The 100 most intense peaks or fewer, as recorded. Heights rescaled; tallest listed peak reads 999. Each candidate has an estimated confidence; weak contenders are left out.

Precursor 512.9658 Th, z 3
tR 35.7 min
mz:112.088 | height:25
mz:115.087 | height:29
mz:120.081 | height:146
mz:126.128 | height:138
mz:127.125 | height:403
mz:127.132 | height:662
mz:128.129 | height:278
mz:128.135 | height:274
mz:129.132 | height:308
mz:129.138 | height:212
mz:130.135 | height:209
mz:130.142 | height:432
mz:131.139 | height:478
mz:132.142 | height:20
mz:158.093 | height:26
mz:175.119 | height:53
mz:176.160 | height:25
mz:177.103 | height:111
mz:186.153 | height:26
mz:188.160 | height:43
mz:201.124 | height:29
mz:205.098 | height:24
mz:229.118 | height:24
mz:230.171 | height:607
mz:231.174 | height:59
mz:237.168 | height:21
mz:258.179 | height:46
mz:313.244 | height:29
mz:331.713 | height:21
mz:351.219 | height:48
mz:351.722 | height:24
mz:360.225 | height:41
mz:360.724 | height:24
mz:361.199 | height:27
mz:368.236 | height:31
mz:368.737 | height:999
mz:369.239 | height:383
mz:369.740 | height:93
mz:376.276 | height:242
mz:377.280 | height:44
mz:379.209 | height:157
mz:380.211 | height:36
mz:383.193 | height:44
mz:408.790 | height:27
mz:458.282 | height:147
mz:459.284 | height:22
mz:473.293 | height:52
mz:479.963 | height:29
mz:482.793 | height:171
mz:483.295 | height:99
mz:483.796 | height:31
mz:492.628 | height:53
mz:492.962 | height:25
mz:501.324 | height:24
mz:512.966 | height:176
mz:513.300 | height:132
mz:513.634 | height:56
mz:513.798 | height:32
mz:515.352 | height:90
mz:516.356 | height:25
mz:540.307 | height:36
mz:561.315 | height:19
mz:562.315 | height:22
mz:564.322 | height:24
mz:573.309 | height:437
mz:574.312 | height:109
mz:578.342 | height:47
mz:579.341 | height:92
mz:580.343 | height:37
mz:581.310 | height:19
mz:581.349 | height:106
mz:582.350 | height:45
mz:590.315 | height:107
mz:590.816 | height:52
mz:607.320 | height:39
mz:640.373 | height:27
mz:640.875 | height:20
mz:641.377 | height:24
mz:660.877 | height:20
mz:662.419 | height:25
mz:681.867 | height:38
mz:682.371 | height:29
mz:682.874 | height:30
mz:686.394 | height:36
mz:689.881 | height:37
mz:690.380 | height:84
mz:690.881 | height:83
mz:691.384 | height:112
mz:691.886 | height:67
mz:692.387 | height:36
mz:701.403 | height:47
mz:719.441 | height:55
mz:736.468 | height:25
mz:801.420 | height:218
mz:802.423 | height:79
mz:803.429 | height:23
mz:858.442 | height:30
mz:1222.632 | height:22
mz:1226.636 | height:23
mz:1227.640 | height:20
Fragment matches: y1+ +K[+229.1629] at 376.276; y4+ +GFR at 736.468; y4++ at 368.737; y6++ +LD at 482.793; y7++ +D at 540.307; b1+ +[+229.1629]-K[+100.0160] at 458.282; b2+ +D at 573.309; b3+ +L at 686.394; b4+ +D at 801.420; b5+ +G at 858.442; b7++ +FR at 581.310; y2-NH3+ at 515.352; y2-NH3++ at 258.179; y3-NH3+ at 662.419; y3-NH3++ at 331.713; y4-NH3+ at 719.441; y4-NH3++ at 360.225; p+++ at 512.966; int GF-CO at 177.103; int DL-CO at 201.124; int GF at 205.098; int DL at 229.118; int GFR at 361.199; imm. R-NH3 at 112.088; imm. F at 120.081; cleaved tag at 230.171; reporter at 126.128; reporter at 127.125; reporter at 127.132; reporter at 128.129; reporter at 128.135; reporter at 129.132; reporter at 129.138; reporter at 130.135; reporter at 130.142; reporter at 131.139; reporter isotope at 132.142; cleaved tag isotope at 231.174; y4-NH3++ isotope at 360.724; y4++ isotope at 369.239; y4++ 2nd isotope at 369.740; y1+ isotope at 377.280; b1+ isotope at 459.284; y6++ isotope at 483.295; y6++ 2nd isotope at 483.796; p+++ isotope at 513.300; p+++ 2nd isotope at 513.634; y2-NH3+ isotope at 516.356; b2+ isotope at 574.312; b4+ isotope at 802.423; b4+ 2nd isotope at 803.429
Peptide candidates:
#1 [+229.1629]-K[+100.0160]DLDGFRK[+229.1629] (0.90)
Calculated monoisotopic mass: 1535.8713 Da; Error: +2.8 ppm; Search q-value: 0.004; Protein match: UTP--glucose-1-phosphate uridylyltransferase (Ugp2, Q91ZJ5); Protein's organism: Mus musculus; Neutral mass: 1535.876 Da

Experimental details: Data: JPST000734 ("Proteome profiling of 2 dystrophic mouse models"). Taxon: Mus musculus. The sample: strain: C57BL/6 background; material: tibialis anterior muscle; health: mixed: healthy and Duchenne muscular dystrophy models; time: 16 weeks of age; multiplexed genotypes: wild type, mdx, mdx52 (3 mice each); fraction: IEF fraction 53. Digestion enzyme: trypsin. Recorded with HCD fragmentation (instrument: Q Exactive).